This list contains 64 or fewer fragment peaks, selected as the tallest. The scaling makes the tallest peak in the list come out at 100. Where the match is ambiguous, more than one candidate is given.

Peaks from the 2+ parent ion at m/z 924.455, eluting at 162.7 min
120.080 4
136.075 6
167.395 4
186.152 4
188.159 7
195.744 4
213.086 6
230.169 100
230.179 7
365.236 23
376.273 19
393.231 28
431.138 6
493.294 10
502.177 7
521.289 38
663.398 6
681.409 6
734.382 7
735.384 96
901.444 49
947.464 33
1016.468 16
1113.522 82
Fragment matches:
y1 376.273
y4 681.409
y6 901.444
y7 1016.468
y8 1113.522
b1 393.231
b2 521.289
b4 735.384
b6 947.464
y4-H2O 663.398
a1 365.236
a2 493.294
int(DP) 213.086
immonium F 120.080
immonium Y 136.075
intact tag 230.169
Possible sequences: {"[+229.1629]-YQVDPDAC[+45.9877]FSAK[+229.1629]": "99%"}
Modifications: a TMT 6/10/11-plex tag on the N-terminus, methylthio (MMTS) blocking on C8 and a TMT 6/10/11-plex tag on K12; Formula: C76[13C]8H128N16[15N]2O24S2; Calculated mass: 1846.8999 Da; Matched intensity: 92%; Bond coverage: 7 of 11; Neutral mass: 1846.895 Da; Order not shown by the fragments: V3-D4, A7-C8, F9-A11

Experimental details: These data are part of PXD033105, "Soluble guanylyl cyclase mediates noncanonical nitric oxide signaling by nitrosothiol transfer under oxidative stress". The study's record names Mus musculus and Rattus norvegicus. Proteins were cut into peptides with trypsin. These spectra were measured on Q Exactive HF.